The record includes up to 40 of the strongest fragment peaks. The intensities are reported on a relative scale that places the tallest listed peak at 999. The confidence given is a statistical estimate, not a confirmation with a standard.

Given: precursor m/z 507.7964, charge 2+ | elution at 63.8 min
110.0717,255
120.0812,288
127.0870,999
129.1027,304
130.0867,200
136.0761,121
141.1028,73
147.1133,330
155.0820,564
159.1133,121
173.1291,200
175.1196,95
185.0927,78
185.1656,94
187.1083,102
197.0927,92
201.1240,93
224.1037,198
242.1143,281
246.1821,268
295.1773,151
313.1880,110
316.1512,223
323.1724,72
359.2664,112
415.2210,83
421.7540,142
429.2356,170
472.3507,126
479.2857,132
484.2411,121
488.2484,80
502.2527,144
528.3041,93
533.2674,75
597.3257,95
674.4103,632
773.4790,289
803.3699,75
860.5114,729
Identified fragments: {"127.0870": "a2", "860.5114": "y8", "674.4103": "y6", "155.0820": "b2", "147.1133": "y1", "129.1027": "y1-H2O", "773.4790": "y7", "242.1143": "b3", "246.1821": "y2", "316.1512": "SDL internal", "130.0867": "y1-NH3", "224.1037": "b3-H2O", "429.2356": "SDLI internal", "421.7540": "y8-H2O 2+", "479.2857": "y9 2+", "472.3507": "y4", "159.1133": "SV-CO internal", "359.2664": "y3", "187.1083": "SV internal", "415.2210": "VSDL internal", "185.0927": "PS internal", "323.1724": "b4-H2O"}
Peptide matches:
1) GPSVSDLIVK | 0.99
Modified residues: none
Molecular formula: C45H79N11O15
Monoisotopic mass: 1013.5757 Da
Explained intensity: 73%
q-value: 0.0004
Neutral mass: 1013.578 Da
Cleavage: one end was not made by the enzyme
Residues whose order the peaks leave open: S5-D6

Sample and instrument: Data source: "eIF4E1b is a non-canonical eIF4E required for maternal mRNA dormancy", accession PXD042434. Biological source: Danio rerio. Digested with trypsin. The fragments were produced by HCD.